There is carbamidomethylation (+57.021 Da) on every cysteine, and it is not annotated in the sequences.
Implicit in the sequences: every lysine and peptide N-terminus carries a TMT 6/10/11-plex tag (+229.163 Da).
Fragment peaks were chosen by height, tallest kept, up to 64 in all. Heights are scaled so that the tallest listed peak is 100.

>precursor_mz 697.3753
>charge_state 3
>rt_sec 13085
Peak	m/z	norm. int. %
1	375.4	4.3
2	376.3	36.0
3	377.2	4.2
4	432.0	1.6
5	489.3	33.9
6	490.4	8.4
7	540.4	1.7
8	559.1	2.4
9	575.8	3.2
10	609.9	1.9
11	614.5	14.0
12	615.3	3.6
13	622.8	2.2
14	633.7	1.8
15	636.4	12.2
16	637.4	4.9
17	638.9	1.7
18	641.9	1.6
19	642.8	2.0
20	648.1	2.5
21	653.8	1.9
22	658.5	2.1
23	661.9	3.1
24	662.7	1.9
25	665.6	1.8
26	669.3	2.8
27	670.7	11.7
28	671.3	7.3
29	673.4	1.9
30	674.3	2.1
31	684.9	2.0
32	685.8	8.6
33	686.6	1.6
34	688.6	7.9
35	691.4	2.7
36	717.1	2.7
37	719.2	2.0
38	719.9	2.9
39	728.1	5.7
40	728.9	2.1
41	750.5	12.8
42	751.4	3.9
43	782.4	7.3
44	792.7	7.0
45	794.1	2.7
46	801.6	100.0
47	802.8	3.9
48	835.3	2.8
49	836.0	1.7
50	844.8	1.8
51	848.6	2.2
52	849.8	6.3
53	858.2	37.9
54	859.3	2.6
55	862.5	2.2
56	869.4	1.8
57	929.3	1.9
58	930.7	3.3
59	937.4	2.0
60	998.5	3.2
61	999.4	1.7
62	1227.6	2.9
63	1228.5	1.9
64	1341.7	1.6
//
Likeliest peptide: FYELSENDLNFIK, probability 99%
Molecular formula: C92[13C]8H150N18[15N]2O28; Backbone bonds with an ion: 9 of 12; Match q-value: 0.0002
Explained peaks: y1+ at 376.3, y2+ at 489.3, y3+ at 636.4, y4+ at 750.5, b3+ at 669.3, b4+ at 782.4, b5+ at 869.4, b6+ at 998.5, b8+ at 1227.6, b8++ at 614.5, b9++ at 670.7, b11++ at 801.6, b12++ at 858.2, b9-H2O++ at 661.9, y2+ M+1 at 490.4, y3+ M+1 at 637.4, y4+ M+1 at 751.4, b6+ M+1 at 999.4, b8+ M+1 at 1228.5

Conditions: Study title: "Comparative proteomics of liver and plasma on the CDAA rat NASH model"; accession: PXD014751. The specimen is from Rattus norvegicus. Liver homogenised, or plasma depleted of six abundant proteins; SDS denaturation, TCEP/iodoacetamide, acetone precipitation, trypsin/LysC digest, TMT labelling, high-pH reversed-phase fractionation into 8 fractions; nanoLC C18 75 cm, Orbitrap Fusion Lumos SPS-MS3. Sample details: strain: Han Wistar (RjHan:WI); time: 12 weeks on diet; diet: CDAA and CSAA animals mixed in one TMT plex. Cleavage enzyme: trypsin. Instrument: Orbitrap Fusion Lumos, CID. Fragments were measured at unit resolution, so match them within 0.5 m/z.